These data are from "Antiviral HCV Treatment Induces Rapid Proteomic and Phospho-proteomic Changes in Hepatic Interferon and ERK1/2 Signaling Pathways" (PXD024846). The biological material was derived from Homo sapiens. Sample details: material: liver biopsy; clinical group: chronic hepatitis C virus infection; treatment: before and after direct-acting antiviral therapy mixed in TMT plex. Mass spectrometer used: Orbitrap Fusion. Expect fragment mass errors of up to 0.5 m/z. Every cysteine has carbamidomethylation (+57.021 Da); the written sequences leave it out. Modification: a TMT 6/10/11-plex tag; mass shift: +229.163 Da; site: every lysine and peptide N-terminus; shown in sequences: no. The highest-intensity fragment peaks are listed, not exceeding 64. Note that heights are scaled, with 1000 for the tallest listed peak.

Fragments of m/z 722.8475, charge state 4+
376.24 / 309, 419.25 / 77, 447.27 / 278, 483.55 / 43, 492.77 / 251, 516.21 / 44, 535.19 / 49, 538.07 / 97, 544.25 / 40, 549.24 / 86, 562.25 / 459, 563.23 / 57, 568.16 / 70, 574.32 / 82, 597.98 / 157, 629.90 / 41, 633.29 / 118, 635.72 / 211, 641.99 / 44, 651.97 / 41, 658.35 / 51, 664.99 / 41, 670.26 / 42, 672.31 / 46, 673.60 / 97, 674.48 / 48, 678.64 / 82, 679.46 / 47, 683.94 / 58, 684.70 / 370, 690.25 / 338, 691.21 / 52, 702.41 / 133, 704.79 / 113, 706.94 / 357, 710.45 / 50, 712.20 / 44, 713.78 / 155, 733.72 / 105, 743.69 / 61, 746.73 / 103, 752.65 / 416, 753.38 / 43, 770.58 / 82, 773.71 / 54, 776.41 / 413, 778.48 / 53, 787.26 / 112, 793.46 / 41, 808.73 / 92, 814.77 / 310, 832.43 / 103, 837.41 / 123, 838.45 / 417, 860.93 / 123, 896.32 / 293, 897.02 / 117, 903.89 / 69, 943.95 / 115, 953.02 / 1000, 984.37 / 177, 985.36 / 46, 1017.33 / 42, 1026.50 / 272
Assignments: 376.24: y1 +K, 447.27: y2 +A, 562.25: y3 +D, 633.29: y4 +A, 690.25: y5 +G, 837.41: y6 +M[+15.9949], 419.25: y6++, 984.37: y7 +M[+15.9949], 492.77: y7++, 549.24: y8++ +I, 658.35: y10++ +M[+15.9949]A, 535.19: b5++, 635.72: b7++ +SN, 787.26: b10++ +SSE, 860.93: b11++ +M[+15.9949], 896.32: b12++ +A, 953.02: b13++ +I, 1026.50: b14++ +M[+15.9949], 544.25: y3-H2O, 672.31: y5-H2O, 903.89: b13-H3PO4++, 943.95: b13-H2O++, 713.78: y11-H2O++ or b9-H2O++, 563.23: y3 isotope, 691.21: y5 isotope, 985.36: y7 isotope
Proposed sequence: KSS[+79.9663]LDSNSSEM[+15.9949]AIM[+15.9949]M[+15.9949]GADAK
P(correct): 40%
Could also be: KSSLDS[+79.9663]NSSEM[+15.9949]AIM[+15.9949]M[+15.9949]GADAK (30%); KS[+79.9663]SLDSNSSEM[+15.9949]AIM[+15.9949]M[+15.9949]GADAK (15%); KSSLDSNS[+79.9663]SEM[+15.9949]AIM[+15.9949]M[+15.9949]GADAK (10%)
The site of the modification is ambiguous.
Species: Homo sapiens; Observed mass: 2887.361 Da